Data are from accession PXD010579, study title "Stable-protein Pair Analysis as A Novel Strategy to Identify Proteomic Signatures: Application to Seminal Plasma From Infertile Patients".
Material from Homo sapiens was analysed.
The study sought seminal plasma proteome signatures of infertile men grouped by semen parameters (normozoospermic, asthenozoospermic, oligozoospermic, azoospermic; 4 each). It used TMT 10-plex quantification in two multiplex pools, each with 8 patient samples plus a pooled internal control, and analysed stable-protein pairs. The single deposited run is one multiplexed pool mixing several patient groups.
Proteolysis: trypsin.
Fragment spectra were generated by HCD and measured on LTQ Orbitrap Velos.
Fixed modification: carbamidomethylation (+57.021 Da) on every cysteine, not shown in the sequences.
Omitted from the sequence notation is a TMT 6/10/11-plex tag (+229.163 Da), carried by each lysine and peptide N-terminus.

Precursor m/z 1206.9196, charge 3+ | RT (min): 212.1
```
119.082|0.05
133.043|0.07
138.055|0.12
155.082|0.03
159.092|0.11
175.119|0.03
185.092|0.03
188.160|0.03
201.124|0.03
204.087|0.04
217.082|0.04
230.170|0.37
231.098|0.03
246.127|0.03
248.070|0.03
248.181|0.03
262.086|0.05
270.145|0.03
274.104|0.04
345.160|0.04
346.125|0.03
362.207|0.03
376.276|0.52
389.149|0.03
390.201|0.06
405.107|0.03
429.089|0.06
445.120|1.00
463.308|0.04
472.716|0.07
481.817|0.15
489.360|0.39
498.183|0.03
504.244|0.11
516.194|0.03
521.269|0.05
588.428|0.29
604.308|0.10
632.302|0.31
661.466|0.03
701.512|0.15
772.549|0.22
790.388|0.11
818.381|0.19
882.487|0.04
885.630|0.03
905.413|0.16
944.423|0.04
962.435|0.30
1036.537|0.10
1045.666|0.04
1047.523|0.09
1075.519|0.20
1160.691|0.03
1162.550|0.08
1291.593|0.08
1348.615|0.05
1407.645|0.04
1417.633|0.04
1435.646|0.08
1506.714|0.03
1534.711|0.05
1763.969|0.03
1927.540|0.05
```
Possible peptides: {"CNQWSGLSEGSVTCSSASTTEDCIALVLK": "99%"}
Modified residues: only the fixed ones
Monoisotopic mass: 3617.7417 Da
Precursor error: -1.3 ppm
Share of listed intensity explained: 69%
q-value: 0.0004
Protein: Lactotransferrin (LTF, P02788)
Residues: 377-405
Species: Homo sapiens
Peak labels: 376.276 y(1), 489.360 y(2), 230.170 tag ion, 632.302 b(3), 962.435 b(6), 588.428 y(3), 772.549 y(5), 1075.519 b(7), 818.381 b(4), 905.413 b(5), 701.512 y(4), 790.388 a(4), 159.092 immonium W, 504.244 b(2), 604.308 a(3), 1047.523 a(7), 1435.646 b(11), 1291.593 b(9), 1162.550 b(8), 133.043 immonium C(cam), 390.201 b(1), 1348.615 b(10), 262.086 internal TC, 1534.711 b(12), 1045.666 y(7), 1407.645 a(11), 345.160 internal CIA, 217.082 internal SE, 944.423 b(6)-18, 1417.633 b(11)-18, 274.104 internal SEG, 405.107 internal EDC, 885.630 y(6), 362.207 a(1), 389.149 internal DCI, 1160.691 y(8), 201.124 internal LS, 248.070 internal CS, 231.098 internal TE, 346.125 internal TED, 1506.714 a(12)